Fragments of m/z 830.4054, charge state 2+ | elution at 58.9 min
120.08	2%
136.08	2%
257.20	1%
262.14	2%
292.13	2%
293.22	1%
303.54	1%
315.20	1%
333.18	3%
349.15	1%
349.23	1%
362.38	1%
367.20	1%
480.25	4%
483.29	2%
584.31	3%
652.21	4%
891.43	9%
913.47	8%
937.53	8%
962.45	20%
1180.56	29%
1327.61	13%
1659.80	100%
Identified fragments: 262.14 = y2 +DK, 333.18 = y3 +A, 480.25 = y4 +F, 891.43 = b7, 962.45 = b8 +A, 1180.56 = b10 +FA, 1327.61 = b11 +F, 1659.80 = precursor, 120.08 = immonium F
Match: RLEFETDAFAFADK
How sure: strong
Alternatives: -
PTMs: none; Chemical formula: C76H110N18O24; Precursor mass error: +1.3 ppm; Share of listed intensity explained: 83%; Bonds covered: 5 of 13; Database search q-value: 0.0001; Neutral mass: 1658.796 Da; Residues the ladder does not order: R1-D7, F9-A10, D13-K14

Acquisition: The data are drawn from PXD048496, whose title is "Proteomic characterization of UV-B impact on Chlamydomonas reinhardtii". Taxonomy: Chlamydomonas reinhardtii. The digesting enzyme was trypsin. The instrument in this experiment was Q Exactive HF.